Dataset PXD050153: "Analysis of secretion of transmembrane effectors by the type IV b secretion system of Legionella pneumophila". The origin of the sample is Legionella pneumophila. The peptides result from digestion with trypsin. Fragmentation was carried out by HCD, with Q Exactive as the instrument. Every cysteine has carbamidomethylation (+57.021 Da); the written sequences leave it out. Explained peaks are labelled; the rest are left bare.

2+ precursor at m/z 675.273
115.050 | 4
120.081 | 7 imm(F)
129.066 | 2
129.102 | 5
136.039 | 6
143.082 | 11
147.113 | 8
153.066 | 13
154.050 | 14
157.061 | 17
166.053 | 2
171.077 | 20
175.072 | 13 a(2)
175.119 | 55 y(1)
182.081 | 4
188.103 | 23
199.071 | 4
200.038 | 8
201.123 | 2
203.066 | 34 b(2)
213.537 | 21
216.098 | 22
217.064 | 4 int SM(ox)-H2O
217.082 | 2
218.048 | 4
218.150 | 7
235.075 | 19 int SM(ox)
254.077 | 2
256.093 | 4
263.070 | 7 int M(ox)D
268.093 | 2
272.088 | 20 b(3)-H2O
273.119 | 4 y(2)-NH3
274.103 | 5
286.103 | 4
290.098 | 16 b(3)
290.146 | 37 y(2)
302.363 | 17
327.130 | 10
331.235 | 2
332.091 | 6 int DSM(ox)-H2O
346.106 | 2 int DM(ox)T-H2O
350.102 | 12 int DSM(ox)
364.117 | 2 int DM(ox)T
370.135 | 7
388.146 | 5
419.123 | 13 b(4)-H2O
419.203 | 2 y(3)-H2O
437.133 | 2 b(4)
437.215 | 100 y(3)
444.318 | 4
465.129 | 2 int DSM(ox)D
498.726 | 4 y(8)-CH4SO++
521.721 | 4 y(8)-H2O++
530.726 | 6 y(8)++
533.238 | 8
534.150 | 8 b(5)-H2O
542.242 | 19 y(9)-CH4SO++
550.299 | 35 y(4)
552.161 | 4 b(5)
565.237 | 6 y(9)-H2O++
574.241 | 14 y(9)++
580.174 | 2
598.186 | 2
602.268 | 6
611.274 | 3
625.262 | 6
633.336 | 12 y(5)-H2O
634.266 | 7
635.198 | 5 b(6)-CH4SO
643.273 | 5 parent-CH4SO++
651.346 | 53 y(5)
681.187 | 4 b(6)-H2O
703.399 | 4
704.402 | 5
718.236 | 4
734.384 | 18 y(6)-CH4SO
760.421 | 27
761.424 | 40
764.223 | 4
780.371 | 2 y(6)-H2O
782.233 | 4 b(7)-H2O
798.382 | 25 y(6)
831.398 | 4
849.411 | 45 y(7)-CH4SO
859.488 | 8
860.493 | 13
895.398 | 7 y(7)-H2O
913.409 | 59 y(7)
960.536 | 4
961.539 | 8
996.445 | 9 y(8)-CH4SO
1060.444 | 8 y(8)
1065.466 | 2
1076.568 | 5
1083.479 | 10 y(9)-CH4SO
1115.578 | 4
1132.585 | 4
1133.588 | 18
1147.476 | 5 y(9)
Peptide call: SDSM(ox)DM(ox)TIFDR, probability 0.99
Modifications: oxidation on M4 and oxidation on M6
Calculated monoisotopic mass: 1348.5275 Da
Backbone bonds with an ion: 9 of 10
Neutral mass: 1348.531 Da
Stretches of unproven order: S1-D2